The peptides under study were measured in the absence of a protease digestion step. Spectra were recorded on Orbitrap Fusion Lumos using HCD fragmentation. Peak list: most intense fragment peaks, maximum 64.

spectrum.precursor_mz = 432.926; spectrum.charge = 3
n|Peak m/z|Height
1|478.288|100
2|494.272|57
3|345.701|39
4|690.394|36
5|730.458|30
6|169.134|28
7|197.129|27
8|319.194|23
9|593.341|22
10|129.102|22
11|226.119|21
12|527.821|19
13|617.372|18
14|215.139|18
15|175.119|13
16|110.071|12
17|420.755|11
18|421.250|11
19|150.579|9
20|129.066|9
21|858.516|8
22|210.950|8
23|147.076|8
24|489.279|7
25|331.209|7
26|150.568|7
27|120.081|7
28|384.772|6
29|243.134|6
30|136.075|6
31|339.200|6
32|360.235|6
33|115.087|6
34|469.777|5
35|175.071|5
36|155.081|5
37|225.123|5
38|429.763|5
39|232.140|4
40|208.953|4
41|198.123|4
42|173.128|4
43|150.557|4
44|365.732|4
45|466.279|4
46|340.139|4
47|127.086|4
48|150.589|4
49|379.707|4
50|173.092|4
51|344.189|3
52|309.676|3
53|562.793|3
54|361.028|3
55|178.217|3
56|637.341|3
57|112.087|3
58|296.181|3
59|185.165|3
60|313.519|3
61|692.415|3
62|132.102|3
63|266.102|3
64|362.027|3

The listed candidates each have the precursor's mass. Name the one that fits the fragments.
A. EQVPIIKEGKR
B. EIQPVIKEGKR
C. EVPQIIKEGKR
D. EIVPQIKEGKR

(D)
How many b and y ions does each candidate match? 6 for A, 8 for B, 6 for C and 11 for D.

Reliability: 99%
Annotated peaks:
* 175.119 = y1
* 360.235 = y3
* 489.279 = y4
* 617.372 = y5
* 730.458 = y6
* 365.732 = y6^2
* 858.516 = y7
* 429.763 = y7^2
* 478.288 = y8^2
* 319.194 = y8^3
* 527.821 = y9^2
* 243.134 = b2
* 420.755 = y7-H2O^2
* 469.777 = y8-NH3^2
* 225.123 = b2-H2O
* 215.139 = a2
* 339.200 = internal PQI
* 112.087 = Imm-R-NH3